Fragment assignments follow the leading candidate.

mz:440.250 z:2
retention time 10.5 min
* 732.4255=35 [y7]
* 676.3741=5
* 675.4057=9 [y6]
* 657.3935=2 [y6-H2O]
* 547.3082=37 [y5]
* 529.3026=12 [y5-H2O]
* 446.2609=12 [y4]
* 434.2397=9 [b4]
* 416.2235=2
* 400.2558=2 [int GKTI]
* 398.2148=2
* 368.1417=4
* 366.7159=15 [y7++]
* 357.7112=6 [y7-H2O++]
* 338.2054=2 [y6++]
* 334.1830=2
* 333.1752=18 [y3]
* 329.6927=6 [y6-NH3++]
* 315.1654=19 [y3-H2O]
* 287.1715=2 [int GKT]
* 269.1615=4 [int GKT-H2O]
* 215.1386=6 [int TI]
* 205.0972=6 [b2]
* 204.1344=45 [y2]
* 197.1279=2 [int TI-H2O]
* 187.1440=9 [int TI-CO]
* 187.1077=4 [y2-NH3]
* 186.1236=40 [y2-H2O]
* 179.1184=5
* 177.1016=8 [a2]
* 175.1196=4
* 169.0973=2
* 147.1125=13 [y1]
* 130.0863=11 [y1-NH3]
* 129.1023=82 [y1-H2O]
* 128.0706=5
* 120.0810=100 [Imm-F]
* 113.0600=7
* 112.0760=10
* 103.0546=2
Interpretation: FGKTIEGK
Reliability: 99%
Alternatives: nothing close
Chemical formula: C40H66N10O12 | Intensity explained: 91% | Bonds covered: 7 of 7 | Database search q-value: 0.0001

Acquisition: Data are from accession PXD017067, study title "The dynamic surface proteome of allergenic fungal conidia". The digest was prepared with trypsin. Mass spectrometer: Q Exactive.